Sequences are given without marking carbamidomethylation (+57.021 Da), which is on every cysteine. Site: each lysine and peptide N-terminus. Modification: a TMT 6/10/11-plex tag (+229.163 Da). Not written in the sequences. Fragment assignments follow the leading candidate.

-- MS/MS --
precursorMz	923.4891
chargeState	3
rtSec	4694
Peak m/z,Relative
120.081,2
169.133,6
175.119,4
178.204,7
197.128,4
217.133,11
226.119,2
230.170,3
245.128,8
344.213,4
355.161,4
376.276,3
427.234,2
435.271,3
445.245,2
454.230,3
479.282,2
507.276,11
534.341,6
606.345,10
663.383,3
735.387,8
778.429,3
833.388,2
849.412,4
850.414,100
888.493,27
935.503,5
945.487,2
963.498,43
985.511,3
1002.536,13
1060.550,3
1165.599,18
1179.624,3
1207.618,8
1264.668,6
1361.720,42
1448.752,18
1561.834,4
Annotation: 850.41: b5, 963.50: b6, 1361.72: y11, 888.49: y7, 1165.60: y9, 1448.75: y12, 1002.54: y8, 507.28: b2, 217.13: int. PF-CO, 606.35: b3, 245.13: int. PF, 735.39: b4, 1207.62: b8, 169.13: int. PV-CO, 534.34: y4, 1264.67: y10, 935.50: a6, 355.16: int. PQE, 1561.83: y13, 197.13: int. PV, 344.21: b1, 175.12: y1, 230.17: tag ion, 1060.55: b7, 435.27: y3, 1179.62: a8, 985.51: y8-NH3, 454.23: int. PQEV, 663.38: y5, 120.08: immonium F, 226.12: int. PQ, 945.49: b6-H2O, 833.39: b5-NH3, 445.25: int. PFLS, 479.28: a2
Possible sequences:
1) NYVEDIPFLSPVYNPQEVFIR | confident
PTMs: only the fixed ones
Elemental formula: C128[13C]4H195N28[15N]O36
Calculated monoisotopic mass: 2767.4424 Da
Precursor mass error: +1.1 ppm
Explained intensity: 96%
Backbone bonds with an ion: 18 of 20
From protein: Lysophosphatidic acid phosphatase type 6 (Acp6, Q8BP40)
Protein positions: 135-155
Species: Mus musculus

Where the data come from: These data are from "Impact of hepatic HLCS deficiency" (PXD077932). The sample under study is from Mus musculus. Sample details: run type: fraction series; material: liver; genotype: Hlcs floxed; time: 24 h fasted; tmt mix: eGFP-injected control and iCre-injected Hlcs liver knockout; fraction: 7. The proteins had been digested by trypsin. Tandem mass spectra were obtained on Orbitrap Fusion Lumos by means of HCD fragmentation.